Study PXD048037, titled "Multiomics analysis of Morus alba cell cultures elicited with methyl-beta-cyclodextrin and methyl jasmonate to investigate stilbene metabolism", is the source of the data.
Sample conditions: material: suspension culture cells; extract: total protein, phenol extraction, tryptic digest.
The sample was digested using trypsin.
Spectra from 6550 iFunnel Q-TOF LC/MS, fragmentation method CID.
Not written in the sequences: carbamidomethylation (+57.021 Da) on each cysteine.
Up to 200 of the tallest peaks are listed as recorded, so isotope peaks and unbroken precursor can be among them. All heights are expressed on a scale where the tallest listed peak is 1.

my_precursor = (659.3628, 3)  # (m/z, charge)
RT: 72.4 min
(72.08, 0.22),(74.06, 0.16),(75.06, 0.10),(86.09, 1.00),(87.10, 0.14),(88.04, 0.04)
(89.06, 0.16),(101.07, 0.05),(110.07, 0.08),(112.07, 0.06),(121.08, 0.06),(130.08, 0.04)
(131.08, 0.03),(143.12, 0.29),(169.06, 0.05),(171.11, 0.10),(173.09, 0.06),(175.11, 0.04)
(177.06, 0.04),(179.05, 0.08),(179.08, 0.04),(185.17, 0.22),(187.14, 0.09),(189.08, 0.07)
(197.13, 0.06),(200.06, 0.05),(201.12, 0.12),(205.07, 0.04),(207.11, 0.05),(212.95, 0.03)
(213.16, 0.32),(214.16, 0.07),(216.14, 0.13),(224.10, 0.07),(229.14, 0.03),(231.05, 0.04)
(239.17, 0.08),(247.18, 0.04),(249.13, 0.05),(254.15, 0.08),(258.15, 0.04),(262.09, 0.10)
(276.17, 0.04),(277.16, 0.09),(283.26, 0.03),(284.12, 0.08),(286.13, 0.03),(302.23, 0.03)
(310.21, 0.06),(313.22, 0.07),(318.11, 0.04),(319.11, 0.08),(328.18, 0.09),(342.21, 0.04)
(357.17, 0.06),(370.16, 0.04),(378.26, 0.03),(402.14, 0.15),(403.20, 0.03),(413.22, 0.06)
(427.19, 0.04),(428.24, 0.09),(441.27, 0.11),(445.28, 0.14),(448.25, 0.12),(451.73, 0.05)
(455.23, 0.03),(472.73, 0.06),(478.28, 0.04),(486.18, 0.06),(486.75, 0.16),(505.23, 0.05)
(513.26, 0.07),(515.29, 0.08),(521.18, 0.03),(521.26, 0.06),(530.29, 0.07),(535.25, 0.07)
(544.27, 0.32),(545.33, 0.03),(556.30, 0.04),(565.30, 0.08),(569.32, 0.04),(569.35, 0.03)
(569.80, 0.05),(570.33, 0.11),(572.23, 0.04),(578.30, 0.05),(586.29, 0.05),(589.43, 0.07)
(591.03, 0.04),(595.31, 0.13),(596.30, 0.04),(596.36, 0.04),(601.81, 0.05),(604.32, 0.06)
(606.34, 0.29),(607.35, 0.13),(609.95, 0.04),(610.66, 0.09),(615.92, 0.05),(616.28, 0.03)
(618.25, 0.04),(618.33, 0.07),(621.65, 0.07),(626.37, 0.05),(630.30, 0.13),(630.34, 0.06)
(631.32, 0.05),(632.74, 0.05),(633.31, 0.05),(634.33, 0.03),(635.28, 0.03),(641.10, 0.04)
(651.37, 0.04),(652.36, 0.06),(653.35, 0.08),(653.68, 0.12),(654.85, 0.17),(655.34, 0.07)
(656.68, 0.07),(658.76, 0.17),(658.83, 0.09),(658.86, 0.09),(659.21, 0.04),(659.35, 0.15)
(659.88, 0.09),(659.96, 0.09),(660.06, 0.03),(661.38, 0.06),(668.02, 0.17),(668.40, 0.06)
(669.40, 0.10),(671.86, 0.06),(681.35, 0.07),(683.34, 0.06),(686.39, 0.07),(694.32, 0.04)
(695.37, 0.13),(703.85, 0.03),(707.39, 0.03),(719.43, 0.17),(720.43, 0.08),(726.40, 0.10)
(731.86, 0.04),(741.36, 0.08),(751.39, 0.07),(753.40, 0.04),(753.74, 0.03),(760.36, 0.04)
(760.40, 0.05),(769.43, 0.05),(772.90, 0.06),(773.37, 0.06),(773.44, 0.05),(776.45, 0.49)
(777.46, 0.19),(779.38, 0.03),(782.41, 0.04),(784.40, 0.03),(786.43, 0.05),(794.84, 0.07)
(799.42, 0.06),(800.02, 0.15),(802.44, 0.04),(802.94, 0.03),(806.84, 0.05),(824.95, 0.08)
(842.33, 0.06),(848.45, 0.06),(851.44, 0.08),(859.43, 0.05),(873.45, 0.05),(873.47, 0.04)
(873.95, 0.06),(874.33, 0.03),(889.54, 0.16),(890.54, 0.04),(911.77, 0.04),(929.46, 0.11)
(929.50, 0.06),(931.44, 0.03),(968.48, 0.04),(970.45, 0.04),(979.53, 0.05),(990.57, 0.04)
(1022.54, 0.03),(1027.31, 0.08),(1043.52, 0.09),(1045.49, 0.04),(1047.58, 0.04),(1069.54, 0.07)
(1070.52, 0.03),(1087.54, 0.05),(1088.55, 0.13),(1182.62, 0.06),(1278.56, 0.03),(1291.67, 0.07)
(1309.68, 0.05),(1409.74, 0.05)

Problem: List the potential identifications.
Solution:
1) LVDLQVTCGTLGLSTATVK | 99%

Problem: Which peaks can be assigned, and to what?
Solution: y1++ (74.06), y6 (606.34), y7 (719.43), y8 (776.45), y9 (889.54), y9++ (445.28), y10 (990.57), y11 (1047.58), y12++ (604.32), y13++ (654.85), y16++ (824.95), b2 (213.16), b3 (328.18), b4 (441.27), b5 (569.32), b6 (668.40), b7 (769.43), b10 (1087.54), y4-NH3++ (201.12), y12-H2O++ (595.31), y13-NH3 (1291.67), y14-H2O++ (695.37), y17-H2O++ (873.45), y17-NH3++ (873.95), b6-NH3 (651.37), b9-H2O (968.48), b10-H2O (1069.54), b10-NH3 (1070.52), b11-H2O (1182.62), a2 (185.17), parent-H2O+++ (653.35), parent-NH3+++ (653.68), int(TC) (262.09), int(TCG) (319.11), Imm-V (72.08), Imm-L/I (86.09), Imm-L/I isotope (87.10), b2 isotope (214.16), y6 isotope (607.35), y7 isotope (720.43), y8 isotope (777.46), y9 isotope (890.54)

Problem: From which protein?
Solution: 2-isopropylmalate synthase (L484_024708, W9R4M5, Morus notabilis), residues 496 to 514.

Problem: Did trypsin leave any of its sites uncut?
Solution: There are none.

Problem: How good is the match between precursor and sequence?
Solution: The calculated m/z comes out at 659.3626, for an error of +0.3 ppm.

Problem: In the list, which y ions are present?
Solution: y1, y6, y7, y8, y9, y10, y11, y12, y13 and y16.